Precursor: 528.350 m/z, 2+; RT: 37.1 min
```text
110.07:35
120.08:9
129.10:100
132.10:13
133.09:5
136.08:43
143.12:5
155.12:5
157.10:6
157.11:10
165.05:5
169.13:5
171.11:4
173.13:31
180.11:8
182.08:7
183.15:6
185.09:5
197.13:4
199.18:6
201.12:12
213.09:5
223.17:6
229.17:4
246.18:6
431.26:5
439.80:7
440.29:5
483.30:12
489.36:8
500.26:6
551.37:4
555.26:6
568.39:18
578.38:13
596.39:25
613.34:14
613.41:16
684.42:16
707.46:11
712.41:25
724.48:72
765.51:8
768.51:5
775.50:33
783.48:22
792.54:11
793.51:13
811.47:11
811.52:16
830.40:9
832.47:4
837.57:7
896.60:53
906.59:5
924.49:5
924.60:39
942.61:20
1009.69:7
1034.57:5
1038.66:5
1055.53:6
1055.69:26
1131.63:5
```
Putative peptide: RPTKLKSLI (confidence 75%) / RPTKLKSLL (confidence 25%)
These differ only by I and L, which have the same mass.
Measured neutral mass: 1054.685 Da
Peak assignments for the first candidate:
  132.10 y(1)+
  483.30 b(4)+
  596.39 b(5)+
  724.48 b(6)+
  811.52 b(7)+
  924.60 b(8)+
  578.38 b(5)-H2O+
  707.46 b(6)-NH3+
  793.51 b(7)-H2O+
  906.59 b(8)-H2O+
  568.39 a(5)+
  896.60 a(8)+
  1055.69 precursor+

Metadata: Organism: Homo sapiens. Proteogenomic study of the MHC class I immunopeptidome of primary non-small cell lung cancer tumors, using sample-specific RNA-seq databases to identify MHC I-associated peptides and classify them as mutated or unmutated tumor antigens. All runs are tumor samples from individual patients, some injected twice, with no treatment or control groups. Conditions of this sample: material: lung tumor tissue; clinical group: non-small cell lung carcinoma; extract: MHC class I immunoprecipitation (W6/32), eluted peptides. No digest: the peptides were measured without adding a protease. The instrument was orbitrap.